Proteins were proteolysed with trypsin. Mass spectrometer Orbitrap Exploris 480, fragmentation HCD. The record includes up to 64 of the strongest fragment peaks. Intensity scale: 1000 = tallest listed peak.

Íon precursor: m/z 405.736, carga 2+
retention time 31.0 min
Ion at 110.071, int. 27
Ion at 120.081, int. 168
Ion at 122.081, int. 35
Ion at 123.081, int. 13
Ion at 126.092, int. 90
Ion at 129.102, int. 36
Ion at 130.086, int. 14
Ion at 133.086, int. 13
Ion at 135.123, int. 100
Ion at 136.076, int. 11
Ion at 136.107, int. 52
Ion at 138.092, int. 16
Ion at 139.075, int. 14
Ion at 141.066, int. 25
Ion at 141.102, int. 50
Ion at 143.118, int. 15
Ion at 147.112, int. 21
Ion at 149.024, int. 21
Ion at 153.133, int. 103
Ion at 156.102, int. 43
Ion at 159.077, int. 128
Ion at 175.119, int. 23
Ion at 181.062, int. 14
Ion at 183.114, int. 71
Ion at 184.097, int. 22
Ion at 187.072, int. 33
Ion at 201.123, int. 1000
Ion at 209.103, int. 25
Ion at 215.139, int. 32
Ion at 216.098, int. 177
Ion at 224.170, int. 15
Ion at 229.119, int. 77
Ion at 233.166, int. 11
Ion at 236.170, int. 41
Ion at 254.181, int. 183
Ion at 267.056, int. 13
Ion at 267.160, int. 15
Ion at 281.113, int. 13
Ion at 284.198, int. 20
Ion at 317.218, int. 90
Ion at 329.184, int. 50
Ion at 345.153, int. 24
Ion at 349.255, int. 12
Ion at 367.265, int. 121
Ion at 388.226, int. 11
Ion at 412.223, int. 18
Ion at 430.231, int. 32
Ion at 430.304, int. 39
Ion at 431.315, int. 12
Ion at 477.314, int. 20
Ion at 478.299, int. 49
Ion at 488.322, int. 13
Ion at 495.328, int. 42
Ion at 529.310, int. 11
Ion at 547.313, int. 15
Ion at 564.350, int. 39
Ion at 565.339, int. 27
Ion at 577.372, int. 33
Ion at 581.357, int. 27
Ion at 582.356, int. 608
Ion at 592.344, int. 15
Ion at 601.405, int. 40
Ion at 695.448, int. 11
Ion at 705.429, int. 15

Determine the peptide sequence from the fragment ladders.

Precursor (2+) at m/z 405.736: neutral mass 809.457 Da.

Reading from the C-terminal end, the y series starts at water plus a proton (19.018):
y1 153.133: +134.115 = K(+6.02)
y2 254.181: +101.048 = T
y3 367.265: +113.084 = L/I
y4 495.328: +128.063 = Q
y5 582.356: +87.028 = S
MH+ exceeds the last y ion by 228.11, corresponding to tentatively D + L/I, or E + V, or M + P, order unknown

Partial sequence: [228.11 Da]SQLTK[Label:13C(6)]. L is written for L/I.

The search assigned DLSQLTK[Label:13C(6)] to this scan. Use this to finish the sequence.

Gap 228.11 -> DL (228.111)
Its calculated mass is 809.459 Da, and the precursor gives 809.457.

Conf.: 0.99
Labelled peaks: 201.123 -> a2, 582.356 -> y5, 254.181 -> y2, 216.098 -> internal-SQ, 367.265 -> y3, 153.133 -> y1, 135.123 -> y1-H2O, 229.119 -> b2, 136.107 -> y1-NH3, 329.184 -> internal-LSQ, 478.299 -> y4-NH3, 495.328 -> y4, 236.170 -> y2-H2O, 564.350 -> y5-H2O, 430.231 -> internal-SQLT, 215.139 -> internal-LT, 477.314 -> y4-H2O, 349.255 -> y3-H2O